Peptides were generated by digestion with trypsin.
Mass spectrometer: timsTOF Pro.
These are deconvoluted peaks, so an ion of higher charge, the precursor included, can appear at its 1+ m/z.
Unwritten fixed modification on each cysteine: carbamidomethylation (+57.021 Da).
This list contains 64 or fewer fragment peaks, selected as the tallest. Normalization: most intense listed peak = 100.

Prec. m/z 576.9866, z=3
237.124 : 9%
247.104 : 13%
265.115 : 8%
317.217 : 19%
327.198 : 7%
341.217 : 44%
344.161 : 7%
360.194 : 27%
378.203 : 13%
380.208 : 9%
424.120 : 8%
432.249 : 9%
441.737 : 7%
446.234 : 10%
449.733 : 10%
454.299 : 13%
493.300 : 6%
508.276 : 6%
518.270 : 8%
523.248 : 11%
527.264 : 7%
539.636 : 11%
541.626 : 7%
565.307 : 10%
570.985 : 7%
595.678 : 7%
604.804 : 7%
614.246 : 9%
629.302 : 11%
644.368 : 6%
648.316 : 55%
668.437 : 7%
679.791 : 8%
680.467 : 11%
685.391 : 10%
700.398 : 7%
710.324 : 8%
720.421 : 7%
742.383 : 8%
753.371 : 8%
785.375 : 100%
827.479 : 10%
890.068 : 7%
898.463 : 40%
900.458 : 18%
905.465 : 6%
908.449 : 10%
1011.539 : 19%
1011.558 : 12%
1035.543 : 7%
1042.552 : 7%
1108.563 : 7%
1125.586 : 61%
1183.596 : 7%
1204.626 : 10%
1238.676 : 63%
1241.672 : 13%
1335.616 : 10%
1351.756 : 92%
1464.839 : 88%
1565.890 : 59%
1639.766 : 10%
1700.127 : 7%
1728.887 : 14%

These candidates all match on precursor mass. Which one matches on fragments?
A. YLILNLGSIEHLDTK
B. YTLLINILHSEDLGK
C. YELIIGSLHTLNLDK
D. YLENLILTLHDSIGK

B fits best. Matched b and y ions stand at 2 for A, 14 for B, 1 for C and 2 for D.

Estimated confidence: near certain
What each peak is:
- 237.124: a2
- 247.104: b2-H2O
- 265.115: b2
- 317.217: y3
- 341.217: int(LIN)
- 360.194: b3-H2O
- 378.203: b3
- 432.249: y4
- 449.733: y8 2+
- 454.299: int(LLIN)
- 570.985: precursor-H2O 3+
- 648.316: y6
- 700.398: b6-H2O
- 785.375: y7
- 898.463: y8
- 1011.539: y9
- 1108.563: y10-NH3
- 1125.586: y10
- 1238.676: y11
- 1351.756: y12
- 1464.839: y13
- 1565.890: y14